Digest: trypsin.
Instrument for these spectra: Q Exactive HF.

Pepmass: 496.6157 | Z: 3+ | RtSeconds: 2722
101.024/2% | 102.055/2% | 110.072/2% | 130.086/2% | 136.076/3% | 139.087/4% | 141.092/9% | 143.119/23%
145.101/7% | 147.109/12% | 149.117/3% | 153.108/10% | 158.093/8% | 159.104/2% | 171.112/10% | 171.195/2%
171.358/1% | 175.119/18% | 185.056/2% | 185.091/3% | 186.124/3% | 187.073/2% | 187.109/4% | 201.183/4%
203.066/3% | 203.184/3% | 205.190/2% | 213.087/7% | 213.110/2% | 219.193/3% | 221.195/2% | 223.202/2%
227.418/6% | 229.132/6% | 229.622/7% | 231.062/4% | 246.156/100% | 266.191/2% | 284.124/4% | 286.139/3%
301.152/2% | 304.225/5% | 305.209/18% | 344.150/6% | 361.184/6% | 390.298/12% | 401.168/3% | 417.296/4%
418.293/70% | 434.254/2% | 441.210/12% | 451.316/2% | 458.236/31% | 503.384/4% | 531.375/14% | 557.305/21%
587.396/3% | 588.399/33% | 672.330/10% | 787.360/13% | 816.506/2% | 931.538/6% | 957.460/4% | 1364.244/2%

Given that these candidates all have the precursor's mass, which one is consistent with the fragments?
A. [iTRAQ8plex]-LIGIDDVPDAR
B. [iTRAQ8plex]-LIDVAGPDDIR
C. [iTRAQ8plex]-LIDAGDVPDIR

Option A, [iTRAQ8plex]-LIGIDDVPDAR.

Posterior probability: 99%
Assigned peaks:
- internal IG-CO, 143.119
- y1-NH3, 158.093
- internal IG, 171.112
- y1, 175.119
- internal PD-CO, 185.091
- internal DA, 187.073
- internal DD-CO, 203.066
- internal PD, 213.087
- y2-NH3, 229.132
- y4++, 229.622
- internal DD, 231.062
- y2, 246.156
- internal PDA, 284.124
- internal GID, 286.139
- y3-NH3, 344.150
- y3, 361.184
- a1, 390.298
- internal GIDD, 401.168
- b1, 418.293
- y4-NH3, 441.210
- y4, 458.236
- a2, 503.384
- b2, 531.375
- y5, 557.305
- b3, 588.399
- y6, 672.330
- y7, 787.360
- b5, 816.506
- b6, 931.538
- y9, 957.460